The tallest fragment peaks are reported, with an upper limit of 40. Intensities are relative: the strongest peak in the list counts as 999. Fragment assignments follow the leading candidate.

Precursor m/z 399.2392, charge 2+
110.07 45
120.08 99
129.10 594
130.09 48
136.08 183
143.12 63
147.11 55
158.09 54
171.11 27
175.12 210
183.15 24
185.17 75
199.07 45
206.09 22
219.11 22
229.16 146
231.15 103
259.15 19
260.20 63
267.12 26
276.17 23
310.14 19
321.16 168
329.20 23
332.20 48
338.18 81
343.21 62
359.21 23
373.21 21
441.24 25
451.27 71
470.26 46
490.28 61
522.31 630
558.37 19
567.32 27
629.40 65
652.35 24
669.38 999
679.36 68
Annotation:
175.12 → y1+
338.18 → y2+
451.27 → y3+
522.31 → y4+
669.38 → y5+
276.17 → b2+
158.09 → y1-NH3+
321.16 → y2-NH3+
652.35 → y5-NH3+
259.15 → b2-NH3+
329.20 → b3-H2O+
219.11 → int FA
332.20 → int FAI
120.08 → Imm-F
136.08 → Imm-Y
Sequence: KFAIYR
Conf.: near certain, 99%
Formula: C39H60N10O8
Calculated monoisotopic mass: 796.4596 Da
Precursor mass error: +5.4 ppm
Matched intensity: 60%
Neutral mass: 796.464 Da
Order taken from the database: none

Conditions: Sampled organism(s): Homo sapiens. The protein sample was treated with trypsin for digestion. Precursors were fragmented using HCD.